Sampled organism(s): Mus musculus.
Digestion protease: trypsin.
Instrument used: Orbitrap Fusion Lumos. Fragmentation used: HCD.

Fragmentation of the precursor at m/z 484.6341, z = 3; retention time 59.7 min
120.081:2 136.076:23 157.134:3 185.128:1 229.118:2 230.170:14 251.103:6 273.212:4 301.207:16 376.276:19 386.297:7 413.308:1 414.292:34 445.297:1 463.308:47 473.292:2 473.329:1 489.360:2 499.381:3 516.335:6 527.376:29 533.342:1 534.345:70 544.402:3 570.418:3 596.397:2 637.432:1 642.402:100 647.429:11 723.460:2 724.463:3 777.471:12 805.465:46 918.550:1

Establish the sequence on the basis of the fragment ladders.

Neutral precursor mass: 1450.880 Da, from m/z 484.6341 at charge 3+.

Stepping through the y ions from the C-terminus, beginning from water plus a proton (19.018):
y1 376.276: +357.258 = K(+229.16)
y2 463.308: +87.032 = S
y3 534.345: +71.037 = A
y4 647.429: +113.084 = L/I
Intact peptide (MH+) less the final y ion: 804.46 = an unread stretch

b series, N-terminal residue first, counted from a proton (1.007):
b1 301.207: +300.200 = A with the terminal +229.16
b2 414.292: +113.085 = L/I
b3 527.376: +113.084 = L/I
b4 642.402: +115.026 = a mass that would fit D
b5 805.465: +163.063 = Y
b6 918.550: +113.085 = L/I
From the final b ion to the full peptide (MH+, water subtracted): 515.33 = an unread stretch

The steps fix (+229.16)-ALL{115.026}YLASK(+229.16), where a mass stands for residues that they leave open. Leu and Ile weigh the same, so both are written L.

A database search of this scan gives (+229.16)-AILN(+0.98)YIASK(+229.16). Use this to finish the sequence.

115.026: N(+0.98), 115.027 by calculation
Peptide mass: 1450.880 Da (calculated).

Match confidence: 0.99
Fragment annotation: y1 376.276, y2 463.308, y3 534.345, y4 647.429, b1 301.207, b2 414.292, b3 527.376, b4 642.402, b5 805.465, b6 918.550, y2-H2O 445.297, y3-H2O 516.335, a1 273.212, a2 386.297, a3 499.381, a5 777.471, internal IA-CO 157.134, internal IA 185.128, internal LN(+0.98) 229.118, Imm-Y 136.076, intact tag 230.170